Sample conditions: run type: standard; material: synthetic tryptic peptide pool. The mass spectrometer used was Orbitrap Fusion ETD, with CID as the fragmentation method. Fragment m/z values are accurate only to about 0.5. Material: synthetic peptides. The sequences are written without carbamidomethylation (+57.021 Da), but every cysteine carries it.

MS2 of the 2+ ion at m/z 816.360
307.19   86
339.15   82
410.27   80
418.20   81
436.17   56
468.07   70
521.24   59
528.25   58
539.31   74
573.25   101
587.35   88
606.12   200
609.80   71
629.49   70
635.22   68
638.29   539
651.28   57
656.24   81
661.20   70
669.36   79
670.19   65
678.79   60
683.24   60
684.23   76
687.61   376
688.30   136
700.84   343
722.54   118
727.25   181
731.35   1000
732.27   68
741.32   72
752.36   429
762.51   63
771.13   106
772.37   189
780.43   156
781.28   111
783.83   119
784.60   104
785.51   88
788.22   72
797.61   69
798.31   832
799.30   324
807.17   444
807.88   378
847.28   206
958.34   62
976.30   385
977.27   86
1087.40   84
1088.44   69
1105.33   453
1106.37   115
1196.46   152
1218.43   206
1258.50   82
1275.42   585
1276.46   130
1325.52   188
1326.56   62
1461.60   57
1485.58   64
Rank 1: AVSVGLEECNHECK [high]
PTMs: only the fixed ones; Calculated monoisotopic mass: 1630.7079 Da; Cleavages seen: 11 of 13; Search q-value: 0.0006; Order taken from the database: A1-V2, C9-N10
Fragment annotation: 307.19 y2; 339.15 b4-H2O; 418.20 y3-H2O; 436.17 y3; 573.25 y4; 609.80 y9(2+); 638.29 y10(2+) or b7-H2O; 656.24 b7; 669.36 y5-H2O; 678.79 y11-H2O(2+); 687.61 y11(2+); 731.35 y12(2+); 807.17 precursor-H2O(2+); 847.28 y6; 958.34 y7-H2O; 976.30 y7; 977.27 y7+i; 1087.40 y8-H2O; 1088.44 y8-H2O+i; 1105.33 y8; 1106.37 y8+i; 1196.46 b11; 1218.43 y9; 1258.50 y10-NH3; 1275.42 y10; 1276.46 y10+i; 1325.52 b12; 1326.56 b12+i; 1461.60 y12; 1485.58 b13